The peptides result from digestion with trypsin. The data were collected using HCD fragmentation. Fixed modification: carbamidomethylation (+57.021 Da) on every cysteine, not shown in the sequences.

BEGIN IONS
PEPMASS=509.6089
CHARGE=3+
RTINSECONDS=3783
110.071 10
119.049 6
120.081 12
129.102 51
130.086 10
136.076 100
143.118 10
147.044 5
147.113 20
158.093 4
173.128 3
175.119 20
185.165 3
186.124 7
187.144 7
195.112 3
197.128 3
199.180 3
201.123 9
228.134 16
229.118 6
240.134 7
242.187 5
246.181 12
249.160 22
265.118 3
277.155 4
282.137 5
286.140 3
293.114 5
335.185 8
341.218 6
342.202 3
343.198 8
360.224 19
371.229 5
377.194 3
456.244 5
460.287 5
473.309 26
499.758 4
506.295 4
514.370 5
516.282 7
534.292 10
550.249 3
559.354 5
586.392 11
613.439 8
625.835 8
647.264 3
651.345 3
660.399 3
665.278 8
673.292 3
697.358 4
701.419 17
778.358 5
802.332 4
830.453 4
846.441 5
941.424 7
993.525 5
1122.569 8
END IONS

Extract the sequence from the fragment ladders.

The precursor at m/z 509.6089, charge 3+, has a neutral mass of 1525.805 Da.

y ladder, read from the C-terminal end, beginning with water plus a proton (19.018):
y1 147.113: +128.095 = K
y2 246.181: +99.068 = V
y3 360.224: +114.043 = N
y4 473.309: +113.085 = L/I
y5 586.392: +113.083 = L/I
y6 701.419: +115.027 = D
y7 830.453: +129.034 = a mass that would fit E
y8 993.525: +163.072 = Y
y9 1122.569: +129.044 = E
From the last y ion up to MH+: 404.24 = a gap, left open

b series, reading in from the N-terminus, initial value a proton (1.007):
b2 277.155: +276.148 = a gap that may be L/I + Y (this step gives no order)
b4 534.292: +257.137 = a gap that may be E + K, or R + T (this step gives no order)
b5 697.358: +163.066 = Y
b7 941.424: +244.066 = a gap that may be D + E (this step gives no order)

Between the cleavages of b 277.155 and y 1122.569, by the precursor mass: 128.10 = K

What the steps support is [276.148]KEY[129.034]DLLNVK; they leave the rest open. Any L could be I.

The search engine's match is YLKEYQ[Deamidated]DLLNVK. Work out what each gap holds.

YL accounts for the 276.148 gap (calc. 276.147).
Q[Deamidated] accounts for the 129.034 gap (calc. 129.043).
The whole peptide comes to 1525.803 Da, against 1525.805 measured.

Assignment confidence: confident, 99%
Assignments:
| m/z | ion |
|---|---|
| 147.11 | y1 |
| 246.18 | y2 |
| 360.22 | y3 |
| 473.31 | y4 |
| 586.39 | y5 |
| 701.42 | y6 |
| 830.45 | y7 |
| 993.53 | y8 |
| 1122.57 | y9 |
| 625.84 | y10²⁺ |
| 277.16 | b2 |
| 534.29 | b4 |
| 697.36 | b5 |
| 941.42 | b7 |
| 129.10 | y1-H2O |
| 130.09 | y1-NH3 |
| 343.20 | y3-NH3 |
| 516.28 | b4-H2O |
| 249.16 | a2 |
| 506.30 | a4 |
| 201.12 | int. DL-CO |
| 228.13 | int. LN |
| 229.12 | int. DL |
| 242.19 | int. LK |
| 265.12 | int. EY-CO |
| 293.11 | int. EY |
| 341.22 | int. LLN |
| 342.20 | int. DLL |
| 371.23 | int. LKE |
| 456.24 | int. DLLN |
| 550.25 | int. KEYQ[Deamidated] |
| 136.08 | Y immonium |